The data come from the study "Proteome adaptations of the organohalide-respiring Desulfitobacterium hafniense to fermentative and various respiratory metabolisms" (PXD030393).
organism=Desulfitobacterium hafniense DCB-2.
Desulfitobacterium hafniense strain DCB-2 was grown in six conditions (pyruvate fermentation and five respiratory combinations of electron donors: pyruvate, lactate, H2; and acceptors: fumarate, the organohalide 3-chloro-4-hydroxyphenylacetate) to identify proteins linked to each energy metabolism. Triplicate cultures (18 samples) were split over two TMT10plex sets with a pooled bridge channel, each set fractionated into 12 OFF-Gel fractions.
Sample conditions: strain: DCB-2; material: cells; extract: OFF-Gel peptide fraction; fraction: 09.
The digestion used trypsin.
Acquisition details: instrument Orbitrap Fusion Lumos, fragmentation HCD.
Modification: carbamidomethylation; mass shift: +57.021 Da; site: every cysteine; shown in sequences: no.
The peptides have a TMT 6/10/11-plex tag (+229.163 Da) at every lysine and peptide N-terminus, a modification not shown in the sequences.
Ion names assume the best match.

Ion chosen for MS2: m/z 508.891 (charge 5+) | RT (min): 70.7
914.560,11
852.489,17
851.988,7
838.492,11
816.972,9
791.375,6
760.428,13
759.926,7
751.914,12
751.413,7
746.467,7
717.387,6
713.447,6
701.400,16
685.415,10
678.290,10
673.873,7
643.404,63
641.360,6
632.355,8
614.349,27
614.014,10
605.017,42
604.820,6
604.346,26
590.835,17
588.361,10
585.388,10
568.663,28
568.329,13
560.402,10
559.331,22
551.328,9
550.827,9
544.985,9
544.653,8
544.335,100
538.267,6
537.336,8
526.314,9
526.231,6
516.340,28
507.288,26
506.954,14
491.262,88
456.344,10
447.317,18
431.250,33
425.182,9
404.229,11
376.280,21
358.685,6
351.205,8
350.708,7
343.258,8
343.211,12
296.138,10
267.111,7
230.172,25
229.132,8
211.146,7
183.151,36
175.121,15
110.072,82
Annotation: y1 175.121; y4 404.229; y5 491.262; y6 604.346; y7 701.400; y7++ 351.205; b6++ 550.827; b9++ 759.926; b9+++ 506.954; b10+++ 544.653; b11++ 851.988; b11+++ 568.329; b12+++ 614.014; y2-NH3 229.132; b9-NH3++ 751.413; imm H 110.072; whole tag 230.172; b9+++ M+1 507.288; b10+++ M+1 544.985; b6++ M+1 551.328; b9-NH3++ M+1 751.914
Rank 1: KTPEGEFRDIAHPISSAAR [0.99]
Modified residues: only the fixed ones
Molecular formula: C106[13C]8H184N30[15N]2O33
Calculated monoisotopic mass: 2539.3913 Da
Explained intensity: 37%
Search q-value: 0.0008
From protein: Putative septation protein SpoVG (spoVG, B8FY54)
Protein positions: 51-69
Observed mass: 2539.419 Da